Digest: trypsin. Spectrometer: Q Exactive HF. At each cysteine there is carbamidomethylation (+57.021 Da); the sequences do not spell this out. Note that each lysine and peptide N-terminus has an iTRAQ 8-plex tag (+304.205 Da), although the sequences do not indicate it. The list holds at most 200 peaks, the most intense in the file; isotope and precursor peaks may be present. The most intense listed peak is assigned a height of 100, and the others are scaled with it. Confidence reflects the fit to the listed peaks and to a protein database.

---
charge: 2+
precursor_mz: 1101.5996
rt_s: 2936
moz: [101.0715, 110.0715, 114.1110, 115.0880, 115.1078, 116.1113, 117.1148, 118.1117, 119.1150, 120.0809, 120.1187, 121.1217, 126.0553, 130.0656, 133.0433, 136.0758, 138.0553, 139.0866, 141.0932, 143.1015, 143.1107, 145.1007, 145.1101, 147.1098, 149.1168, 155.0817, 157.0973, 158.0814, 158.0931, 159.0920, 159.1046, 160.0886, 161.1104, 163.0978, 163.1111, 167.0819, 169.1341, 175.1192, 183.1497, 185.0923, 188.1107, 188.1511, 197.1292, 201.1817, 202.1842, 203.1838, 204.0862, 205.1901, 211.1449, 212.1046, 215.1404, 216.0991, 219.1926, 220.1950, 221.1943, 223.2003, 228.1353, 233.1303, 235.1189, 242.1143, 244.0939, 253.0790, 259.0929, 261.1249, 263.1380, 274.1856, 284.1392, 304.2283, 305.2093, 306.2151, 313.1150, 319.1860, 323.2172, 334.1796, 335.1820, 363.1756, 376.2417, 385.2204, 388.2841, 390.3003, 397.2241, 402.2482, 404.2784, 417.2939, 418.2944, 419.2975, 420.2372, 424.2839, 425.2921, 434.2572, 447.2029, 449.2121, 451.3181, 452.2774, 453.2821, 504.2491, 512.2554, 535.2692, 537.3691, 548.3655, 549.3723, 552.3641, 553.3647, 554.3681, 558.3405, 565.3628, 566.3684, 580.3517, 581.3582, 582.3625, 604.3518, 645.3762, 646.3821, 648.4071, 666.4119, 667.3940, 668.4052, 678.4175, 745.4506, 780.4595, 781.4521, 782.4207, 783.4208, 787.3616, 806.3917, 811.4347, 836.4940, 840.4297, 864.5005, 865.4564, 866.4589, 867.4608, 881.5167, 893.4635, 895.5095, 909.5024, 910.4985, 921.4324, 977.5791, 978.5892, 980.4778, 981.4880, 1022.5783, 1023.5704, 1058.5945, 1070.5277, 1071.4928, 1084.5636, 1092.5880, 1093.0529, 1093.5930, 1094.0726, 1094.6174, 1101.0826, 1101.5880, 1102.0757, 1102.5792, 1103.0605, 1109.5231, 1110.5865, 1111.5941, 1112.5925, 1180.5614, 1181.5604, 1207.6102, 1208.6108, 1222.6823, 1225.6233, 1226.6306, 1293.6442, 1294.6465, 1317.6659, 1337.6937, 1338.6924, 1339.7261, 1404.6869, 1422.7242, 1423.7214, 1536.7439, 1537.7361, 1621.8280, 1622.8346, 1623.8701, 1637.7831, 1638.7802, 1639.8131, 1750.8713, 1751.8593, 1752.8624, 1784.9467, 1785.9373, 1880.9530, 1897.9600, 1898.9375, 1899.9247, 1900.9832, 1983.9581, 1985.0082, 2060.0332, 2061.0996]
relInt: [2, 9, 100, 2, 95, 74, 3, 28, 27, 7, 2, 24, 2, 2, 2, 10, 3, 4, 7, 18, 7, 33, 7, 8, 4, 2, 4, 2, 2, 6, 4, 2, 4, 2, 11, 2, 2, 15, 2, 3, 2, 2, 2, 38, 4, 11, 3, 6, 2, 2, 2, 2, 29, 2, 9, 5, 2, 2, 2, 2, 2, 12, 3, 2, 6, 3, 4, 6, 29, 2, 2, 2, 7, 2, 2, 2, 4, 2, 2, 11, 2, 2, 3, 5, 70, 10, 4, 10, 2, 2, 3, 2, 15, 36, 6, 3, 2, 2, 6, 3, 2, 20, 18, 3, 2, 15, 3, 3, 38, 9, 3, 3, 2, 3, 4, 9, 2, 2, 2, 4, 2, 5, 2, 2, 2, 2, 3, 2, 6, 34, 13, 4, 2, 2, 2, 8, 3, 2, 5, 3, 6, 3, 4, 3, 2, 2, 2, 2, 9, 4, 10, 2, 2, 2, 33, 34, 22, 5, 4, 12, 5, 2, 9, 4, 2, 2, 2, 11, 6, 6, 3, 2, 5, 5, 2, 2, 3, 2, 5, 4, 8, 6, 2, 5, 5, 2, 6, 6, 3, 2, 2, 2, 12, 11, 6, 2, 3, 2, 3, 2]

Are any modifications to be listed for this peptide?
Yes. Modification entry: deamidation on N6.

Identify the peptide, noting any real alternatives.
1) IYPWIN[Deamidated]SQIDDTK, probability 0.99

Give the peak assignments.
mz,ion
451.3181,y1
552.3641,y2
667.3940,y3
782.4207,y4
895.5095,y5
1110.5865,y7
1225.6233,y8
1338.6924,y9
1621.8280,y11
811.4347,y11++
418.2944,b1
581.3582,b2
678.4175,b3
864.5005,b4
977.5791,b5
1092.5880,b6
1207.6102,y8-H2O
390.3003,a1
836.4940,a4
397.2241,int(PWI)
447.2029,int(YPW)
101.0715,Q immonium
136.0758,Y immonium
159.0920,W immonium
305.2093,whole tag
114.1110,tag reporter
115.1078,tag reporter
116.1113,tag reporter
117.1148,tag reporter
118.1117,tag reporter
119.1150,tag reporter
120.1187,tag reporter
121.1217,tag reporter
306.2151,whole tag isotope
419.2975,b1 isotope
582.3625,b2 isotope
783.4208,y4 isotope
978.5892,b5 isotope
1093.5930,b6 isotope
1111.5941,y7 isotope
1112.5925,y7 2nd isotope
1208.6108,y8-H2O isotope
1226.6306,y8 isotope
1622.8346,y11 isotope

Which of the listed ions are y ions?
y1, y2, y3, y4, y5, y7, y8, y9 and y11.

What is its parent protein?
TEP1-F (A0T1M0), residues 622 to 634; the same sequence is also encoded elsewhere (other genes: 2).

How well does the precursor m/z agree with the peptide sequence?
The theoretical m/z is 1101.5988, which gives an error of +0.8 ppm.